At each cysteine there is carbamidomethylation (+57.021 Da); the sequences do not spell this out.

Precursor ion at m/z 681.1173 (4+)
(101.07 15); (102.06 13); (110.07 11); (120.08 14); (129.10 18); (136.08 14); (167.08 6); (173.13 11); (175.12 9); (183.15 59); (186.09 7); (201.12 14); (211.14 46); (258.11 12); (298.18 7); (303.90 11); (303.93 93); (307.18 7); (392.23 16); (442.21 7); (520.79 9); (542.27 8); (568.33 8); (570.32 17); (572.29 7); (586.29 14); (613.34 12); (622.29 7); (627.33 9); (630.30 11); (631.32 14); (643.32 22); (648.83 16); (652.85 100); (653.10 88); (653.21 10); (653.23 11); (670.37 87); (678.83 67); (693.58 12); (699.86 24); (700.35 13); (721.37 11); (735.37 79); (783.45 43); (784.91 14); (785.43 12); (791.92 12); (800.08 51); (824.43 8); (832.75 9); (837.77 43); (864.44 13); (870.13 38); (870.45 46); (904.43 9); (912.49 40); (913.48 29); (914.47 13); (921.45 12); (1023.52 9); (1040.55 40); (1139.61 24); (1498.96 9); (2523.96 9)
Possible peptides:
1) IPLSQMTRDEINALVQELGFYRK (almost certain)
Modifications: none
Molecular formula: C121H197N33O36S
Error: +3.0 ppm
Explained intensity: 64%
Cleavages seen: 12 of 22
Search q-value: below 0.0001
Source protein: Selenoprotein M (Selenom, Q8VHC3)
Position in protein: 95-117
Taxon: Mus musculus
Interpreted peaks:
101.07: Q immonium
102.06: E immonium
120.08: F immonium
129.10: y1-H2O
136.08: Y immonium
173.13: internal LS-CO
183.15: a2
186.09: internal NA
201.12: internal LS
211.14: b2
258.11: internal QE
298.18: internal PLS
307.18: y4^2
392.23: y6^2
520.79: y8^2
570.32: y9^2
586.29: b10^2
613.34: y4
652.85: y22^4
653.10: y22^4 iso1
670.37: b6
699.86: b12^2
735.37: b13^2
783.45: y6
791.92: b14^2
800.08: y20^3
837.77: y21^3
870.13: y22^3
912.49: y7
1023.52: y8-NH3
1040.55: y8
1139.61: y9

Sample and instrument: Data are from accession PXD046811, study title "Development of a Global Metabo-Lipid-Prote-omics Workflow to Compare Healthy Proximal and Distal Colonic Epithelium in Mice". The material is from Mus musculus. Experimental condition: genotype: wild type; health: healthy. enzyme=trypsin. The instrument was Q Exactive HF-X, and the fragmentation method was HCD.